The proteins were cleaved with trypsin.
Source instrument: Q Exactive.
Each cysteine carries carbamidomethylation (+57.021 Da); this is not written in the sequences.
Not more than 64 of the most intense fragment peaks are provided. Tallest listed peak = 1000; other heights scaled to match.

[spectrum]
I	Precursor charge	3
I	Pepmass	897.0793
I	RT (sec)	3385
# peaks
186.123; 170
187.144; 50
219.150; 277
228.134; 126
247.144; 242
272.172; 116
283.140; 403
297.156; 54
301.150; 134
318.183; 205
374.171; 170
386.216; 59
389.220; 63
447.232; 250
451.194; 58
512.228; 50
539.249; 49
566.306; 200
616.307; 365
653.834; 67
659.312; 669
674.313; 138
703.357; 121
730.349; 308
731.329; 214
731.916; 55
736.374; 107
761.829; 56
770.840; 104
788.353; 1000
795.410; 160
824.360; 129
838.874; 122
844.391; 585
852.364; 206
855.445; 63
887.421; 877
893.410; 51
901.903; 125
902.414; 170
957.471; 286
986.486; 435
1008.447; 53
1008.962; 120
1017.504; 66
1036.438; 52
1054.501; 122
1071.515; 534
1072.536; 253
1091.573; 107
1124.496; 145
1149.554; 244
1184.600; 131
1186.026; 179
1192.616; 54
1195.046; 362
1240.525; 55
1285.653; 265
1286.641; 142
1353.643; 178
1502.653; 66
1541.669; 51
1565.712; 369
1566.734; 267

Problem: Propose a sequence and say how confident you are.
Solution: DGKPFEPDHTPDGFYVVGDTENPR
Confidence in the match: 99%

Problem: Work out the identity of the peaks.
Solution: 788.353 -> y7+, 887.421 -> y8+, 986.486 -> y9+, 283.140 -> b3-H2O+, 1565.712 -> y14+, 616.307 -> y5+, 1195.046 -> y21++, 1149.554 -> y10+, 731.329 -> y6+, 852.364 -> b15++, 1186.026 -> y21-H2O++, 1353.643 -> y12+, 186.123 -> int GK, 902.414 -> y16++, 374.171 -> int PFE, 1124.496 -> b10+, 674.313 -> b6+, 301.150 -> b3+, 901.903 -> b16++, 272.172 -> y2+, 770.840 -> b14++, 386.216 -> y3+, 451.194 -> int PDHT, 761.829 -> b14-H2O++, 1008.447 -> y18++, 893.410 -> y16-H2O++, 512.228 -> b9++
Further peaks fit a co-eluting peptide: FVAAPTHAPAQTNVTINLNAPDANSR/3 at m/z 897.46, with 247.144 -> b2+, 318.183 -> b3+, 389.220 -> b4+, 447.232 -> y4+, 659.312 -> y6+, 730.349 -> y7+, 795.410 -> b8+, 844.391 -> y8+, 957.471 -> y9+, 1071.515 -> y10+, 1184.600 -> y11+, 1192.616 -> b12+, 1285.653 -> y12+